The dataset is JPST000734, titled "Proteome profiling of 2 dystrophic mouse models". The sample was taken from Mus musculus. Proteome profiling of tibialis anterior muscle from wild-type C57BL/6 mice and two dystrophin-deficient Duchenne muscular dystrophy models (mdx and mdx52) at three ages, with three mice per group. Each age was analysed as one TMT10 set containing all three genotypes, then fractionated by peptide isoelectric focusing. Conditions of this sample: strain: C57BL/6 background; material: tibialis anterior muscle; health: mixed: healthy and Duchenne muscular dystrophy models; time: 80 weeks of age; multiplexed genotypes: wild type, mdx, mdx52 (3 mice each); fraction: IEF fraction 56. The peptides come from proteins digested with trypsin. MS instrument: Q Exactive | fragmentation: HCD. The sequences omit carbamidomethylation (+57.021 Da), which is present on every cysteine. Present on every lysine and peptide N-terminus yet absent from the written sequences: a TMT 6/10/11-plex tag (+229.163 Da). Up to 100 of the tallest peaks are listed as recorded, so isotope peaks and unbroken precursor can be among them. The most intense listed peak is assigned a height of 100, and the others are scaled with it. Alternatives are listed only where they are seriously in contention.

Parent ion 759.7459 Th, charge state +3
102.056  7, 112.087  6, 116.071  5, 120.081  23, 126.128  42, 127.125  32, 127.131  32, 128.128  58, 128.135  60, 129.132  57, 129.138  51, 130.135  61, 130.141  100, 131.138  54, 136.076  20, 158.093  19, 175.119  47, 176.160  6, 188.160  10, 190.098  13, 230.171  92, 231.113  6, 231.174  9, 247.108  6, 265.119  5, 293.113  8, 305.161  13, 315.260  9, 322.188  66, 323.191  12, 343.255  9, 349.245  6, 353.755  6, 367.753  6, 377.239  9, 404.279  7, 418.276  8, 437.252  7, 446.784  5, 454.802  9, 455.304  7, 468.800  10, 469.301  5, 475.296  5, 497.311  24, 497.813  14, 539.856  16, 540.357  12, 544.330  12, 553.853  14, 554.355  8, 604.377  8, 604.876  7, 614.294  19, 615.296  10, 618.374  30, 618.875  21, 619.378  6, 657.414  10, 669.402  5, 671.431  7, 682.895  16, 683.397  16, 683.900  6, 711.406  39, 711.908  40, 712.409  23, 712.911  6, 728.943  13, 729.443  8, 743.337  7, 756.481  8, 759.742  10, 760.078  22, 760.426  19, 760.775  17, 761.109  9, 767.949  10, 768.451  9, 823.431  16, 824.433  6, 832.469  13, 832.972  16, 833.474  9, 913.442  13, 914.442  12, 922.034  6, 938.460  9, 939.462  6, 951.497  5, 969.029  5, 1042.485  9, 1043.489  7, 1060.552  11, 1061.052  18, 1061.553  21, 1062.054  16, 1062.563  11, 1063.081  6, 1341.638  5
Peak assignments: 102.056: Imm-E | 112.087: Imm-R-NH3 | 120.081: Imm-F | 126.128: reporter | 127.125: reporter | 127.131: reporter | 128.128: reporter | 128.135: reporter | 129.132: reporter | 129.138: reporter | 130.135: reporter | 130.141: reporter | 131.138: reporter | 136.076: Imm-Y | 158.093: y(1)-NH3 | 175.119: y(1) | 230.171: cleaved tag | 231.174: cleaved tag iso1 | 265.119: EY-CO internal | 293.113: EY internal | 305.161: y(2)-NH3 | 322.188: y(2) | 323.191: y(2) iso1 | 349.245: a(1) | 367.753: b(2)++ | 377.239: b(1) | 418.276: b(3)++ | 468.800: b(4)++ | 469.301: b(4)++ iso1 | 497.311: b(5)++ | 497.813: b(5)++ iso1 | 553.853: b(6)++ | 554.355: b(6)++ iso1 | 614.294: y(4) | 615.296: y(4) iso1 | 618.374: b(7)++ | 618.875: b(7)++ iso1 | 619.378: b(7)++ iso2 | 682.895: b(8)++ | 683.397: b(8)++ iso1 | 683.900: b(8)++ iso2 | 711.406: b(9)++ | 711.908: b(9)++ iso1 | 712.409: b(9)++ iso2 | 712.911: b(9)++ iso3 | 743.337: y(5) | 759.742: p+++ | 760.078: p+++ iso1 | 767.949: b(10)++ | 768.451: b(10)++ iso1 | 832.469: b(11)++ | 832.972: b(11)++ iso1 | 833.474: b(11)++ iso2 | 913.442: y(7) | 914.442: y(7) iso1 | 1042.485: y(8) | 1043.489: y(8) iso1 | 1341.638: y(11)
Hits:
1. FKTTGLEEGIEYEFR (99%)
Modified residues: only the fixed ones
Error: +2.8 ppm
Explained intensity: 77%
Cleavages seen: 13 of 14
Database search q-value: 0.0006
Protein: Titin (Ttn, A2ASS6)
Residues: 24189-24203
Organism: Mus musculus
Precursor neutral mass: 2276.216 Da
Residues whose order the peaks leave open: Y12-E13
Probable second peptide in the scan: ISNIVIKDDVASEVYR [z=3] - 437.252: y(3) | 544.330: b(3) | 657.414: b(4) | 756.481: b(5) | 823.431: y(7) | 938.460: y(8)